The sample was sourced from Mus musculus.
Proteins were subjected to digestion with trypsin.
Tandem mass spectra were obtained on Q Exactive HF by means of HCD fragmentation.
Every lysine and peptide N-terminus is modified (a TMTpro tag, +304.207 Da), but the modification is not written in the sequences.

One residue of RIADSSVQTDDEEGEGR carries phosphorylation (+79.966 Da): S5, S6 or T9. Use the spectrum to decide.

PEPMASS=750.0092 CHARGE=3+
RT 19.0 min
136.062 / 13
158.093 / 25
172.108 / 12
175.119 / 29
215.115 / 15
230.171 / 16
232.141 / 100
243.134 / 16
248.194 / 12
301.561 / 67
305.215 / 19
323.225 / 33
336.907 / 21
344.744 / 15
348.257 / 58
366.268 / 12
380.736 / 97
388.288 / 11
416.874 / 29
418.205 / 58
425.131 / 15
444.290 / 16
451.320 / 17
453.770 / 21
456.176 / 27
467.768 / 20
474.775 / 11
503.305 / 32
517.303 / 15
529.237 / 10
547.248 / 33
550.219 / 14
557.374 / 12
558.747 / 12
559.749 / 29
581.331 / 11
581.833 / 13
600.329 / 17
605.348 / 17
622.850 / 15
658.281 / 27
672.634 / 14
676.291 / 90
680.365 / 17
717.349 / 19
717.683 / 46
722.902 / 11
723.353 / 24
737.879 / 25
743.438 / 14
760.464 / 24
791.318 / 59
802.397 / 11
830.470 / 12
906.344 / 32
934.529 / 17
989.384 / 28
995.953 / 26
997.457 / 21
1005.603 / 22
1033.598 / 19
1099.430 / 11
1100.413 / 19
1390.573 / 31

What is seen for b6^2 at 467.768, b6 at 934.529 and b7 at 1033.598 fits T9 and does not fit S6. The evidence from b6^2 at 467.768, b6 at 934.529 and b7 at 1033.598 fits T9 and not S5. The modified site is T9, giving RIADSSVQT(+79.97)DDEEGEGR.

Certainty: 99%
Peaks accounted for: y1-17 (158.093), y1 (175.119), y2-17 (215.115), y2 (232.141), whole tag (305.215), b3^2 (323.225), b4^2 (380.736), y4 (418.205), b6^2 (467.768), b7^2 (517.303), y5-18 (529.237), y5 (547.248), b2-17 (557.374), b8^2 (581.331), b8^2 M+1 (581.833), b9-98^2 (622.850), y6-18 (658.281), y6 (676.291), b10-98^2 (680.365), precursor-98^3 (717.349), precursor-98^3 M+1 (717.683), b11-98^2 (737.879), b4-17 (743.438), b4 (760.464), y7 (791.318), b12-98^2 (802.397), b5-17 (830.470), y8 (906.344), b6 (934.529), y9-98 (989.384), a7 (1005.603), b7 (1033.598), y13-98 (1390.573)